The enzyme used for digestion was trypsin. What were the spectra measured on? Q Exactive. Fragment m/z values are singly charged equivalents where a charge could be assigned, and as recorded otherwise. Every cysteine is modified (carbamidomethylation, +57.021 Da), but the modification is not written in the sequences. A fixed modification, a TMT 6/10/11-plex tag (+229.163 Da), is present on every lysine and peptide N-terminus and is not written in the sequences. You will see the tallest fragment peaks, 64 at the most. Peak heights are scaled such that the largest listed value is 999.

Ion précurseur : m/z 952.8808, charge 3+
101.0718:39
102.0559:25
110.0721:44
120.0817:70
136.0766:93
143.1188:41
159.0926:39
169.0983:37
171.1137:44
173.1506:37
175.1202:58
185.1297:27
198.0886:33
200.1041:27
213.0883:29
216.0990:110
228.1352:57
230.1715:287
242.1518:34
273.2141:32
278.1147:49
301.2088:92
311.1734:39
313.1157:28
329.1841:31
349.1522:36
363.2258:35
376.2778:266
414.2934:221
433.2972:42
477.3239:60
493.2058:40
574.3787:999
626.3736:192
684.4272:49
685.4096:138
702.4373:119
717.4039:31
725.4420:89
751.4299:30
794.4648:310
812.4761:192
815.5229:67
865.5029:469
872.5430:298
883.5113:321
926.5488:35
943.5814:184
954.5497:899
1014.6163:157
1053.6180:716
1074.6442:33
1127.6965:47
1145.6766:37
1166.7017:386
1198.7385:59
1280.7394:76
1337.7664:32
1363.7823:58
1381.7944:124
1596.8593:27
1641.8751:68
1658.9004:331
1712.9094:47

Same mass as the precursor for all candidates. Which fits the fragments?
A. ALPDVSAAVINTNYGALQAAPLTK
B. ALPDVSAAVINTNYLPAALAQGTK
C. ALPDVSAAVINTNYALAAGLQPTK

C fits best.

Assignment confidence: 0.99
Interpreted peaks: [(101.0718, "immonium Q"), (136.0766, "immonium Y"), (143.1188, "AV-28 internal"), (171.1137, "AV internal"), (185.1297, "AL internal"), (198.0886, "NT-18 internal"), (200.1041, "AAG internal"), (213.0883, "PD internal"), (216.0990, "NT internal"), (228.1352, "IN internal"), (230.1715, "whole tag"), (242.1518, "LQ internal"), (273.2141, "a(1)"), (278.1147, "NY internal"), (301.2088, "b(1)"), (311.1734, "INT-18 internal"), (329.1841, "INT internal"), (349.1522, "NYA internal"), (376.2778, "y(1)"), (414.2934, "b(2)"), (477.3239, "y(2)"), (493.2058, "NTNY internal"), (574.3787, "y(3)"), (626.3736, "b(4)"), (684.4272, "y(4)-18"), (685.4096, "y(4)-17"), (702.4373, "y(4)"), (725.4420, "b(5)"), (794.4648, "b(6)-18"), (812.4761, "b(6)"), (815.5229, "y(5)"), (865.5029, "b(7)-18"), (872.5430, "y(6)"), (883.5113, "b(7)"), (926.5488, "y(7)-17"), (943.5814, "y(7)"), (954.5497, "b(8)"), (1014.6163, "y(8)"), (1053.6180, "b(9)"), (1127.6965, "y(9)"), (1166.7017, "b(10)"), (1198.7385, "y(10)"), (1280.7394, "b(11)"), (1363.7823, "b(12)-18"), (1381.7944, "b(12)"), (1641.8751, "b(14)-17"), (1658.9004, "b(14)"), (1712.9094, "b(15)-17")]